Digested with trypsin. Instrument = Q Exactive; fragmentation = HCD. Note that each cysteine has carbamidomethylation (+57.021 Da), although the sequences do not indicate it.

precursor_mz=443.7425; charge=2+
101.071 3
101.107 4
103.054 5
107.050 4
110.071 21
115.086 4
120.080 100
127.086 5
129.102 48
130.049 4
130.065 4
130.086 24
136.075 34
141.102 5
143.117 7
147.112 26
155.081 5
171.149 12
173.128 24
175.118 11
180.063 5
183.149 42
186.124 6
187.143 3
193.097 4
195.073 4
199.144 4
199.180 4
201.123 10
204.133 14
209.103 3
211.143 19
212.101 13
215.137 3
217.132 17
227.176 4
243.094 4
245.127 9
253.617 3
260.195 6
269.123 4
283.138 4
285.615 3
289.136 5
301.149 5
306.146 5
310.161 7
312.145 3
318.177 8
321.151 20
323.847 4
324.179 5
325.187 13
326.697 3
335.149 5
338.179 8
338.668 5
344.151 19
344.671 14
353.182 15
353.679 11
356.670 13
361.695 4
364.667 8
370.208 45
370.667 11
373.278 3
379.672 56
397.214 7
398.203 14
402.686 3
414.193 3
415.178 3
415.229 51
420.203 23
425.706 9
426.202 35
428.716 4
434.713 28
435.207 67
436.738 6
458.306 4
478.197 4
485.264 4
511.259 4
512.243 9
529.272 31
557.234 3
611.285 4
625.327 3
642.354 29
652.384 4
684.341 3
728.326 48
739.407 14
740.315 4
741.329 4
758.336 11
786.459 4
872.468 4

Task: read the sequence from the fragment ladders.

Taking the precursor at m/z 443.7425 with its charge of 2+, we get a neutral mass of 885.470 Da.

y-ion series, C-terminus onward, starting at 19.018 (water plus a proton):
y1 147.112: +128.094 = K
y2 204.133: +57.021 = G
y3 318.177: +114.044 = N
y4 415.229: +97.052 = P
y5 529.272: +114.043 = N
y6 642.354: +113.082 = L/I
y7 739.407: +97.053 = P
The last y ion falls 147.07 short of MH+, which corresponds to F

Matched peptide: FPLNPNGK. Calculated mass: 885.471 Da. The ladders do not distinguish L from I.

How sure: confident, 99%
Fragment assignments: 147.112 [y1], 204.133 [y2], 318.177 [y3], 415.229 [y4], 529.272 [y5], 642.354 [y6], 739.407 [y7], 370.208 [y7^2+], 245.127 [b2], 129.102 [y1-H2O], 130.086 [y1-NH3], 186.124 [y2-H2O], 301.149 [y3-NH3], 398.203 [y4-NH3], 512.243 [y5-NH3], 625.327 [y6-NH3], 361.695 [y7-NH3^2+], 217.132 [a2], 269.123 [internal-PNG], 325.187 [internal-PLN], 101.107 [imm K], 120.080 [imm F]